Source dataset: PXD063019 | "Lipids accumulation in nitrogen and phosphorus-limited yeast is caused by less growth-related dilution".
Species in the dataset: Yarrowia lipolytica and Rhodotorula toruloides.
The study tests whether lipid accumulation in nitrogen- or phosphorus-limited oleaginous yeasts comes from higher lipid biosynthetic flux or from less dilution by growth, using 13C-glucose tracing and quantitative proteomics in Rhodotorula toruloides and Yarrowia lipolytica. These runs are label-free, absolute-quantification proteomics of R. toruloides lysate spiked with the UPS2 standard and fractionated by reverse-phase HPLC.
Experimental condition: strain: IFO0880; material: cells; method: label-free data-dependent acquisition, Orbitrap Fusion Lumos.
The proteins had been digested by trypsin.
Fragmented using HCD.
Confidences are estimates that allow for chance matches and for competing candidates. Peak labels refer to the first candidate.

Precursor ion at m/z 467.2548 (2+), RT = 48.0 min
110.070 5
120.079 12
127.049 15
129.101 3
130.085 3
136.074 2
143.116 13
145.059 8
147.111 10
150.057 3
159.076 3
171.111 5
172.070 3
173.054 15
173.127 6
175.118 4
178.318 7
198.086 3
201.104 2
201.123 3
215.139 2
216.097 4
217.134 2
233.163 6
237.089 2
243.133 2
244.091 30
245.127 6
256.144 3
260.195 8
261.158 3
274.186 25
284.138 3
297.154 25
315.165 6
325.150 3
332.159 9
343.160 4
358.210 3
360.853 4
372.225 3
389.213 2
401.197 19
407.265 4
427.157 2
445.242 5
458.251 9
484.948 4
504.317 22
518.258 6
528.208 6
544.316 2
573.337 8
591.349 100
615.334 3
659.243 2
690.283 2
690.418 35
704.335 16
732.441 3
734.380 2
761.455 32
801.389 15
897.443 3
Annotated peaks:
* 147.111 = y1+
* 260.195 = y2+
* 407.265 = y3+
* 504.317 = y4+
* 591.349 = y5+
* 690.418 = y6+
* 761.455 = y7+
* 173.054 = b2+
* 244.091 = b3+
* 343.160 = b4+
* 129.101 = y1-H2O+
* 130.085 = y1-NH3+
* 573.337 = y5-H2O+
* 372.225 = y7-H2O++
* 325.150 = b4-H2O+
* 145.059 = a2+
* 216.097 = a3+
* 315.165 = a4+
* 458.251 = precursor-H2O++
* 143.116 = internal-AV-CO
* 171.111 = internal-AV
* 217.134 = internal-PF-CO
* 233.163 = internal-FI-CO
* 245.127 = internal-PF
* 261.158 = internal-FI
* 332.159 = internal-SPF
* 358.210 = internal-PFI
* 445.242 = internal-SPFI
* 120.079 = Imm-F
Proposed sequence: GDAVSPFIK
Match confidence: near certain, 99%
Mods: none
Elemental formula: C43H68N10O13
Calculated mass: 932.4967 Da
Precursor error: -1.8 ppm
Intensity explained: 63%
Bonds covered: 7 of 8